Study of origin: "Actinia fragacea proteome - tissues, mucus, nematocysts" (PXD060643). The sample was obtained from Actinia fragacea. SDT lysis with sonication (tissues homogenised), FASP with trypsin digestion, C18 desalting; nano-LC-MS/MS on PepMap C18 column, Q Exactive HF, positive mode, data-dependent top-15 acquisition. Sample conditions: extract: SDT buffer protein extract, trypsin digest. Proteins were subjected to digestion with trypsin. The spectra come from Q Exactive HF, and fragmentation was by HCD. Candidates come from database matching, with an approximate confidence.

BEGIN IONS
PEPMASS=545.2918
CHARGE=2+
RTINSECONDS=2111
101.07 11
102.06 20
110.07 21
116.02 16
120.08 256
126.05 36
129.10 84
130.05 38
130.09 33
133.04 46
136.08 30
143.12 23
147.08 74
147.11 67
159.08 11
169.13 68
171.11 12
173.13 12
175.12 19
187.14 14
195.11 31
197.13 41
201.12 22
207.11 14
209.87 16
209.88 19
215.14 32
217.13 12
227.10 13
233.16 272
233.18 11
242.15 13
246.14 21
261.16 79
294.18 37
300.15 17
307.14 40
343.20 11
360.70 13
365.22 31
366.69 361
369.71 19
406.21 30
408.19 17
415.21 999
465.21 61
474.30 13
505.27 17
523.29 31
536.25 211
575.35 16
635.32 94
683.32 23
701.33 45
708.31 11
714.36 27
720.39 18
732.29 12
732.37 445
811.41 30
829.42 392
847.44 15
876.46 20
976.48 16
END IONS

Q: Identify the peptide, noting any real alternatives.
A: LFPPVAGTC(cam)K
How sure: 99%
Other possibilities: -

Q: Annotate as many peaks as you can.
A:
m/z 415.21: y8++
m/z 732.37: y7
m/z 829.42: y8
m/z 366.69: y7++
m/z 233.16: a2
m/z 120.08: Imm-F
m/z 536.25: y5
m/z 635.32: y6
m/z 129.10: y1-H2O
m/z 261.16: b2
m/z 169.13: internal-PV-CO
m/z 147.11: y1
m/z 465.21: y4
m/z 133.04: Imm-C(cam)
m/z 197.13: internal-PV
m/z 307.14: y2
m/z 294.18: internal-PPV
m/z 130.09: y1-NH3
m/z 523.29: internal-PPVAGT
m/z 365.22: internal-PPVA
m/z 195.11: internal-PP
m/z 811.41: y8-H2O
m/z 406.21: y8-H2O++
m/z 714.36: y7-H2O
m/z 143.12: internal-VA-CO
m/z 408.19: y3
m/z 976.48: y9
m/z 171.11: internal-VA
m/z 159.08: internal-GT

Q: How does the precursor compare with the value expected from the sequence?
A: The computed m/z is 545.2917; the error is therefore +0.2 ppm.

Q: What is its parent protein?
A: KappaPI-actitoxin-Avd3e-like (LOC116295041, A0A6P8HTQ4, Actinia tenebrosa), residues 82 to 91.

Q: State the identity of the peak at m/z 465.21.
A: The m/z 465.21 peak is y4, meaning the last 4 residues (GTCK), charge 1+.

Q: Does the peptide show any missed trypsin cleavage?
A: The peptide contains none.